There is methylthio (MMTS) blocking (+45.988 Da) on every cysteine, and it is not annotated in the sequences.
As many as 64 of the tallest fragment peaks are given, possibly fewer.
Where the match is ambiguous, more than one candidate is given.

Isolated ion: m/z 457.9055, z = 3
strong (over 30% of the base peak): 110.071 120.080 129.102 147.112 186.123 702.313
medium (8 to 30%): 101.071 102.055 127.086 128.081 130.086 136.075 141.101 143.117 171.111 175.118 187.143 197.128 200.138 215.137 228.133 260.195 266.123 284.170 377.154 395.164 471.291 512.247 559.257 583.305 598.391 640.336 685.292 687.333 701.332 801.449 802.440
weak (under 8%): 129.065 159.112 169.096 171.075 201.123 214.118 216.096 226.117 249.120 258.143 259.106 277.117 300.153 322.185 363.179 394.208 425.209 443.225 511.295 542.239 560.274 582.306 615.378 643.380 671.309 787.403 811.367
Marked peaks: {"147.112": "y_1", "260.195": "y_2", "187.143": "y_3++", "266.123": "b_2", "395.164": "b_3", "129.102": "y_1-H2O", "130.086": "y_1-NH3", "377.154": "b_3-H2O", "443.225": "NTNI internal", "101.071": "immonium Q", "102.055": "immonium E", "110.071": "immonium H", "120.080": "immonium F"}
Potential peptides:
1. HQEFQNTNIIK | 0.99
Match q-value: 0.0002
Taxon: Saccharomyces cerevisiae
Order not shown by the fragments: H1-Q2, F4-N8

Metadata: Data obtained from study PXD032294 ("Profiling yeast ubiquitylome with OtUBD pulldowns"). The sample under study is from Saccharomyces cerevisiae. Recorded for this sample: material: whole cell lysate, affinity pulldown eluate; medium: YPD; time: mid-exponential phase. The sample was digested using trypsin. For these measurements the instrument was Q Exactive.